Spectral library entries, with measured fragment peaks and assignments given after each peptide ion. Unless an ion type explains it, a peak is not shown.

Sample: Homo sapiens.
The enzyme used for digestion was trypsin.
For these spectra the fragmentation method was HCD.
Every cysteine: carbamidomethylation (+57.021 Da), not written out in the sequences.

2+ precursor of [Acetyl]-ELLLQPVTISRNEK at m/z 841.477
1043.5833:100.0 y9,285.1446:57.2 b2,398.2284:49.5 b3,1171.6448:26.3 y10,257.1498:20.2 a2,1284.7252:15.5 y11,380.2182:10.6 b3-H2O,511.3122:10.0 b4,267.1344:9.8 b2-H2O,577.8132:9.4 y10-NH3^2
522.2957:6.9 y9^2,847.4661:6.9 y7,1154.6134:6.7 y10-NH3,577.3227:5.6 y10-H2O^2,946.5281:5.2 y8,642.8685:4.6 y11^2,370.2304:4.5 a3,586.3287:4.3 y10^2,1026.5618:4.2 y9-NH3,633.3301:4.2 y5
242.1504:4.0 LQ internal,832.9710:3.9 parent-NH3^2,1398.8230:3.9 y12 iso1,1397.8207:3.6 y12,227.1758:3.3 LL internal,746.4180:3.3 y6,355.2342:3.2 LLQ internal,639.3677:3.1 b5,699.4053:2.3 y12^2,832.4667:2.1 parent-H2O^2
199.1810:2.0 LL-CO internal,144.0647:2.0 a1,101.0704:1.8 imm Q,493.2986:1.6 b4-H2O,130.0858:1.2 y1-NH3,147.1131:1.0 y1
Estimated probability: 0.99

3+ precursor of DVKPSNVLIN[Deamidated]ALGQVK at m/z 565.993
730.4119:100.0 y7,740.3959:65.6 b7,843.4961:58.8 y8,641.3269:43.7 b6,853.4801:24.5 b8,615.3848:20.2 y6,431.2628:18.7 y4,544.3478:18.2 y5,129.1029:10.1 y1-H2O,398.2030:9.4 PSNV internal
723.3724:7.6 b7-NH3,713.3918:6.4 y7-NH3,956.5811:6.3 y9,511.2888:6.3 PSNVL internal,712.4021:6.1 a7,187.1084:6.0 a2,624.2984:5.9 b6-NH3,370.7019:5.9 b7^2,825.4848:5.8 a8,422.2519:5.5 y8^2
199.1812:5.4 LI-CO internal,836.4584:5.0 b8-NH3,299.1726:4.9 LGQ internal,246.1822:4.5 y2,722.3848:4.2 b7-H2O,300.1553:3.7 IN[Deamidated]A internal,299.1359:3.3 PSN internal,186.0881:3.0 GQ internal,357.2129:2.9 y3-NH3,321.1676:2.9 b6^2
215.1034:2.9 b2,370.2103:2.9 ALGQ internal,147.1132:2.7 y1,509.2741:2.5 b5-H2O,159.0772:2.2 N[Deamidated]A-CO internal,653.3644:2.2 b13-NH3^2,229.1192:2.2 IN[Deamidated] internal,227.1762:2.1 LI internal,835.4716:2.1 b8-H2O,187.0726:1.9 N[Deamidated]A internal
285.1570:1.8 GQV internal,356.2307:1.8 y3-H2O,343.1986:1.7 b3,374.2425:1.7 y3
Estimated probability: 0.99

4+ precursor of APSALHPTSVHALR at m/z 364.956
110.0719:100.0 imm H,440.7552:73.7 y8^2,359.2407:54.1 y3,880.5024:49.4 y8,430.2438:45.0 y12^3,347.4481:44.4 y13^4 iso1,682.4017:42.7 y6,294.1719:39.2 y8^3,496.3016:38.5 y4,347.1968:37.4 y13^4
422.2444:36.7 b5-H2O,783.4482:30.6 y7,248.6532:23.9 y4^2,509.2850:22.2 y9^2,141.1025:21.3 a2,175.1196:21.2 y1,251.1510:18.5 LH internal,409.2217:17.5 SALH internal,339.8591:17.0 y9^3,462.9294:16.9 y13^3 iso1
256.1298:16.8 b3,369.2137:16.3 PSAL internal,506.2735:15.9 PSALH internal,392.2257:15.4 y7^2,462.5933:14.2 y13^3,171.1131:13.3 PT-CO internal,500.2779:13.1 y9-H2O^2,235.1199:11.8 HP internal,644.8613:10.8 y12^2,288.2035:10.7 y2
185.0923:10.6 PS internal,238.1194:10.3 b3-H2O,322.1877:10.2 ALH internal,169.0973:9.8 b2,341.7052:9.7 y6^2,765.4398:9.6 y7-H2O,157.0976:9.3 PS-CO internal,431.7463:8.2 y8-H2O^2,159.0769:8.2 SA internal,377.5533:7.9 y10^3
401.2349:7.5 y11^3,199.1076:5.0 PT internal,131.0822:4.4 SA-CO internal
Estimated probability: 0.99